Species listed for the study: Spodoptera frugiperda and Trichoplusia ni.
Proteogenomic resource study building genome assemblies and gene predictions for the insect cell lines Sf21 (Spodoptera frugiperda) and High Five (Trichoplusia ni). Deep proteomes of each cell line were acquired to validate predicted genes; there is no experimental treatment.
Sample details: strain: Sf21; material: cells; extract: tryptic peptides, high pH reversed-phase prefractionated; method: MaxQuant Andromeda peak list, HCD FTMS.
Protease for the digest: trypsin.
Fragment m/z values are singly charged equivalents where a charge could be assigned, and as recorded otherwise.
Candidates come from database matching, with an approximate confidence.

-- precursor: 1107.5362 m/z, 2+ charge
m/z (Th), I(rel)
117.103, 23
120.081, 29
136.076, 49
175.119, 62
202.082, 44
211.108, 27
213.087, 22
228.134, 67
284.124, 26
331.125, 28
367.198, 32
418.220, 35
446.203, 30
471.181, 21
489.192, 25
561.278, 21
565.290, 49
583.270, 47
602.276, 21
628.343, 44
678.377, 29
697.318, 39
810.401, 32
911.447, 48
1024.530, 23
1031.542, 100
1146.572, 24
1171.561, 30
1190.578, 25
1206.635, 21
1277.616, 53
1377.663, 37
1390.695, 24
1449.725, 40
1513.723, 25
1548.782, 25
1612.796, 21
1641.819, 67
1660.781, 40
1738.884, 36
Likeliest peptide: NSETGIVDQVM(ox)LTLNSEGYK
Estimated confidence: 99%
Modified residues: oxidation on M11 | Calculated mass: 2213.0522 Da | Precursor mass error: +2.6 ppm | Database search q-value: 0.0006 | Observed mass: 2213.058 Da
Marked peaks:
136.076 → Y immonium
202.082 → b2
331.125 → b3
367.198 → y3
471.181 → b5-H2O
489.192 → b5
583.270 → y5
602.276 → b6
697.318 → y6
810.401 → y7
911.447 → y8
1024.530 → y9
1171.561 → y10
1206.635 → y11-CH4SO
1449.725 → y13-CH4SO
1513.723 → y13
1548.782 → y14-CH4SO
1612.796 → y14